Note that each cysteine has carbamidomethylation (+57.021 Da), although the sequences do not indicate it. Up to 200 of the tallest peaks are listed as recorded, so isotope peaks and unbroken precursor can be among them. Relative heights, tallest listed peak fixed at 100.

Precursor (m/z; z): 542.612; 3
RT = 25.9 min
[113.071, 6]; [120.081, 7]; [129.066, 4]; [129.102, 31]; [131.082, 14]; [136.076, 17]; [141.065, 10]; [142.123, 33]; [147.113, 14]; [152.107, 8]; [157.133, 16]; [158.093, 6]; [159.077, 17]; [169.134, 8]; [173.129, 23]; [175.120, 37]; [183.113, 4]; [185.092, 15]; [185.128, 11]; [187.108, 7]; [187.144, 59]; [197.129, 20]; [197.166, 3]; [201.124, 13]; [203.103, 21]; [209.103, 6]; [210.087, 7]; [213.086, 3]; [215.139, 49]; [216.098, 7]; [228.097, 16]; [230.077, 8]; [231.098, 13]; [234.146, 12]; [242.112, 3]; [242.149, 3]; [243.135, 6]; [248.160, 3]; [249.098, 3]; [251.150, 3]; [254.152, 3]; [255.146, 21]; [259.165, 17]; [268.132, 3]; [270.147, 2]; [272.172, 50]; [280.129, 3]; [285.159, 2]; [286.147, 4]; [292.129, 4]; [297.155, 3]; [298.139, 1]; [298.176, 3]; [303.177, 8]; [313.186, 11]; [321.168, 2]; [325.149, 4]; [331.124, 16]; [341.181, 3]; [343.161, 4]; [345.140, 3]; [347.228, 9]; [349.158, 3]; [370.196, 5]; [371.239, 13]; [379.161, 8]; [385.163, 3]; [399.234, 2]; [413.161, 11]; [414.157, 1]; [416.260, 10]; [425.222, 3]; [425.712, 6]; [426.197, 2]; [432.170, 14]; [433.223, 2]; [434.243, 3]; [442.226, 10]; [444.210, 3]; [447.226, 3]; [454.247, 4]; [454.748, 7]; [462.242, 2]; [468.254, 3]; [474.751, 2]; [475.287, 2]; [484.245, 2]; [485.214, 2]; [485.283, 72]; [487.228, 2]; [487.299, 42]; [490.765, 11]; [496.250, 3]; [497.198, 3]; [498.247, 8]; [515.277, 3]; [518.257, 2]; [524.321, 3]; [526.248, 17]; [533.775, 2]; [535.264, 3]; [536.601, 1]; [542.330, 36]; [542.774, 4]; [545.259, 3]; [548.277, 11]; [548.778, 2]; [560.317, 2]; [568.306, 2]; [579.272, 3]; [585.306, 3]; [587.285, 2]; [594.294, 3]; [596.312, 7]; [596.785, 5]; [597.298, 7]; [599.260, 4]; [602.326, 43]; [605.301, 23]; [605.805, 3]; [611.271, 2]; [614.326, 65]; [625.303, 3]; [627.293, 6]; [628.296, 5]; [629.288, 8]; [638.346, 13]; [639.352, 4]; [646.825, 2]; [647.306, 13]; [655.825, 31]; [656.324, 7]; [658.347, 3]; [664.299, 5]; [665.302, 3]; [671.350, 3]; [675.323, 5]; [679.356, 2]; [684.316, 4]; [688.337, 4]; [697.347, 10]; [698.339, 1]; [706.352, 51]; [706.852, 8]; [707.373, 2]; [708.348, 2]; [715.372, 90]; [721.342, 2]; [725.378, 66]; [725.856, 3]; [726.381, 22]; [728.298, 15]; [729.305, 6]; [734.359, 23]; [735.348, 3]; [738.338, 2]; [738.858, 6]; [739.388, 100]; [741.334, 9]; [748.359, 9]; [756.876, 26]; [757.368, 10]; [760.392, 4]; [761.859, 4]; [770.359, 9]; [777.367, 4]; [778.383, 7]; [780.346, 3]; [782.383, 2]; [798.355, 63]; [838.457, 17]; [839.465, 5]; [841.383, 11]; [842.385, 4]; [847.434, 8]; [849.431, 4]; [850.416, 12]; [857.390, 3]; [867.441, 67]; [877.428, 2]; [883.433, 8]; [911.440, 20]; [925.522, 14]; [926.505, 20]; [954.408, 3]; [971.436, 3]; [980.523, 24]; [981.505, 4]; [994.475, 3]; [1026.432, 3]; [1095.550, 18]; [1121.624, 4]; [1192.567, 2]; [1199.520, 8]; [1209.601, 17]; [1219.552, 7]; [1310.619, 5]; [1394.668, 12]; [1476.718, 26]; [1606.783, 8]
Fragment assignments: y1 +R = 175.120; y2 +Q = 303.177; y3 +L = 416.260; y4 +A = 487.299; y5 +D = 602.326; y6 +H = 739.388; y6^2 = 370.196; y7 +Q = 867.441; y8 +L = 980.523; y8^2 = 490.765; y9 +D = 1095.550; y9^2 = 548.277; y10 +N = 1209.601; y10^2 = 605.301; y11^2 +T = 655.825; y12^2 +T = 706.352; y13^2 +T = 756.876; b2 +IT = 215.139; y1-17 = 158.093; y2-17 = 286.147; y3-17 = 399.234; y5-17 = 585.306; y7-18 = 849.431; y7-17 = 850.416; y7-18^2 = 425.222; y7-17^2 = 425.712; y11-18^2 = 646.825; y11-17^2 = 647.306; y12-17 = 1394.668; y12-18^2 = 697.347; y13-17^2 = 748.359; b2-18 = 197.129; b3-18 = 298.176; b11-18 = 1192.567; b11-18^2 = 596.785; a2 = 187.144; precursor-18^3 = 536.601; int(ALQ) = 313.186; int(TND) = 331.124; int(NDL) = 343.161; int(TTND) = 432.170; int(TNDL) = 444.210; y9^2+i = 548.778; y10^2+i = 605.805; y11^2+i = 656.324; y12^2+i = 706.852
Suggested sequence: ITTTNDLQHDALQR [almost certain, 99%]
Chemical formula: C67H112N22O25 | Bonds covered: 13 of 13 | Organism: Sordaria macrospora | Measured neutral mass: 1624.814 Da | Order taken from the database: none
Another precursor seems to contribute: ELLENM[+15.9949]YR (2+, m/z 542.26): b2 = 243.135; y3 = 485.214; y4 = 599.260; y5 = 728.298; y6 = 841.383

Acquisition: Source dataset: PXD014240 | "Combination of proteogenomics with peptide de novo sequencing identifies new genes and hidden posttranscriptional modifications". Material from Sordaria macrospora was analysed. Proteogenomics study refining the genome annotation of the model fungus Sordaria macrospora by combining database searches, six-frame translation and de novo peptide sequencing. Wild-type mycelium was grown in different media (BMM, CM, SWG) and for different times (2 to 7 days) to cover developmental and physiological states, including detection of A-to-I RNA editing events. Recorded for this sample: strain: R19027 (wild type); genotype: wild type; genome: PRJNA391581; material: mycelium; time: 7 days; medium: BMM liquid medium; method: trypsin digestion, pH 8. Digested with trypsin.